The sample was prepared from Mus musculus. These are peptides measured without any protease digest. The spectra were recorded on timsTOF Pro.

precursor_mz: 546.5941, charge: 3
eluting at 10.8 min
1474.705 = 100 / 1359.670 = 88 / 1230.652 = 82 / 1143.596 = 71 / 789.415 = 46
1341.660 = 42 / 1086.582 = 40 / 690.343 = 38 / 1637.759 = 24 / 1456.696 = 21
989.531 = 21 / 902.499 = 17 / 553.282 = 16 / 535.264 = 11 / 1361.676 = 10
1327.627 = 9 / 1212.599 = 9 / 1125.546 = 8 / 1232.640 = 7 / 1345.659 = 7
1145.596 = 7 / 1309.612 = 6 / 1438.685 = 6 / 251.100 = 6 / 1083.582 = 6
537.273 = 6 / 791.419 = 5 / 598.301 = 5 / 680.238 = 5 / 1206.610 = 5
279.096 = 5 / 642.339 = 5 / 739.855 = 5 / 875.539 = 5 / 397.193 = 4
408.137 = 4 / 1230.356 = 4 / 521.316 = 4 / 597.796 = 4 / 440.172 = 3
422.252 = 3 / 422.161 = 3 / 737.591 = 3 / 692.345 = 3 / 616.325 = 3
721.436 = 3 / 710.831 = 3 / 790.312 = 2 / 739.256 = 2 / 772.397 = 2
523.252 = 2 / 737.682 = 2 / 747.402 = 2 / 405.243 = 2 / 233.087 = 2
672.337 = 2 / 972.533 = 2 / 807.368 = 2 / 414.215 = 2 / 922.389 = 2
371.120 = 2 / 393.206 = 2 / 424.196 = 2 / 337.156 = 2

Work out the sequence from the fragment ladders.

At charge 3+, a precursor m/z of 546.5941 gives a neutral mass of 1636.760 Da.

From a start of water plus a proton (19.018), the y ions read from the C-terminal end:
y 397.193: +378.175 = residues not identified by this step
y 553.282: +156.089 = R
y 690.343: +137.061 = H
y 789.415: +99.072 = V
y 902.499: +113.084 = L/I
y 989.531: +87.032 = S
y 1086.582: +97.051 = P
y 1143.596: +57.014 = G
y 1359.670: +216.074 = a gap, perhaps C + L/I, or D + T, or E + S
y 1474.705: +115.035 = D
Beyond the last y ion, up to the whole peptide (MH+): 163.06 = Y

b ions: N-terminus first, starting mass one proton (1.007):
b2 279.096: +278.089 = a gap, perhaps D + Y, or M + M(+15.99)
b3 408.137: +129.041 = E

From b 408.137, y 1143.596 and the neutral mass: 87.04 = S

Partial sequence: YDESGPSLVHR[378.175 Da]. L stands for leucine or isoleucine, which have the same mass.

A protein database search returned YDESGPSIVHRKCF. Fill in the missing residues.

Gap 378.175 -> KCF (378.173)
Whole peptide: calculated 1636.767 Da, measured 1636.760.

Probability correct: 0.99
Explained peaks: a(2) (251.100), b(2) (279.096), y(3) (397.193), b(3) (408.137), y(4) (553.282), y(5) (690.343), y(6)-17 (772.397), y(6) (789.415), y(7) (902.499), y(8) (989.531), y(9) (1086.582), y(10) (1143.596), y(11) (1230.652), y(12)-18 (1341.660), y(12) (1359.670), y(13)-18 (1456.696), y(13) (1474.705), precursor (1637.759)